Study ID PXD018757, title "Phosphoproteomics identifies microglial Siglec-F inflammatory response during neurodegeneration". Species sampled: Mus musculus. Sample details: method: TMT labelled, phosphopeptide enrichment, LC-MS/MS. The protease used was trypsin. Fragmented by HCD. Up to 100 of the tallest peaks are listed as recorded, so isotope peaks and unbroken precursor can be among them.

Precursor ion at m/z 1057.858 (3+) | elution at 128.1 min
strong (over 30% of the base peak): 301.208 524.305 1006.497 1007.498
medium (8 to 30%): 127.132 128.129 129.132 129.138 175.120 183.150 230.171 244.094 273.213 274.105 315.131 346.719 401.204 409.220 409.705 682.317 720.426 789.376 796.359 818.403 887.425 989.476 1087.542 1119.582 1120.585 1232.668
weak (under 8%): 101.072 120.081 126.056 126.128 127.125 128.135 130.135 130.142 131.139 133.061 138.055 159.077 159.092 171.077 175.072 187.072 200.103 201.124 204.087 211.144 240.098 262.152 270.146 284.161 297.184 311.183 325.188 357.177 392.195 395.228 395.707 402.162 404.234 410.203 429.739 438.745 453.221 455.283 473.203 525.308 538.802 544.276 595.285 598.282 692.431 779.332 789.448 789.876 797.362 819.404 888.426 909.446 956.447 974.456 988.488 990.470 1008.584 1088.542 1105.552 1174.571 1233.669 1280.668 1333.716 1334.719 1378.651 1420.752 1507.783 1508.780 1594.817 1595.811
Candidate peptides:
1. (tmt)-APGS(ph)PVSSLSADQASSSTLLPLNSGEFSR - 99%
Modifications: a TMT 6/10/11-plex tag on the N-terminus and phosphorylation on S4
Formula: C129[13C]4H217N35[15N]O51P
Monoisotopic mass: 3170.5336 Da
Share of listed intensity explained: 81%
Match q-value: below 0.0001
Source protein: Tether containing UBX domain for GLUT4 (Aspscr1, Q8VBT9)
Residues: 190-218
Taxon: Mus musculus
Precursor neutral mass: 3170.552 Da
Order not shown by the fragments: P2-G3, S4-V6, S7-L9, S10-D12, Q13-A14, G25-E26
Assignments:
| m/z | ion |
|---|---|
| 101.072 | imm. Q |
| 120.081 | imm. F |
| 126.128 | tag reporter |
| 127.125 | tag reporter |
| 127.132 | tag reporter |
| 128.129 | tag reporter |
| 128.135 | tag reporter |
| 129.132 | tag reporter |
| 129.138 | tag reporter |
| 130.135 | tag reporter |
| 130.142 | tag reporter |
| 131.139 | tag reporter |
| 159.077 | internal SA |
| 175.072 | internal SS |
| 175.120 | y1 |
| 183.150 | internal LP-CO |
| 187.072 | internal AD |
| 200.103 | internal QA |
| 201.124 | internal SL |
| 211.144 | internal LP |
| 230.171 | tag ion |
| 244.094 | internal DQ |
| 262.152 | y2 |
| 273.213 | a1 |
| 274.105 | internal SAD |
| 284.161 | internal PVS |
| 301.208 | b1 |
| 315.131 | internal ADQ |
| 325.188 | internal PLN |
| 392.195 | y3-NH3 |
| 402.162 | internal SADQ |
| 409.220 | y3 |
| 455.283 | b3 |
| 524.305 | b4-H3PO4 |
| 525.308 | b4-H3PO4 isotope |
| 595.285 | y5 |
| 598.282 | internal PLNSGE |
| 682.317 | y6 |
| 720.426 | b6-H3PO4 |
| 779.332 | y7-NH3 |
| 796.359 | y7 |
| 797.362 | y7 isotope |
| 818.403 | b6 |
| 819.404 | b6 isotope |
| 887.425 | b7-H2O |
| 888.426 | b7-H2O isotope |
| 909.446 | y8 |
| 974.456 | b8-H2O |
| 988.488 | y9-H2O |
| 989.476 | y9-NH3 |
| 990.470 | y9-NH3 isotope |
| 1006.497 | y9 |
| 1007.498 | y9 isotope |
| 1087.542 | b9-H2O |
| 1088.542 | b9-H2O isotope |
| 1105.552 | b9 |
| 1119.582 | y10 |
| 1120.585 | y10 isotope |
| 1174.571 | b10-H2O |
| 1232.668 | y11 |
| 1233.669 | y11 isotope |
| 1280.668 | b12-H3PO4 |
| 1333.716 | y12 |
| 1334.719 | y12 isotope |
| 1378.651 | b12 |
| 1420.752 | y13 |
| 1507.783 | y14 |
| 1508.780 | y14 isotope |
| 1594.817 | y15 |
| 1595.811 | y15 isotope |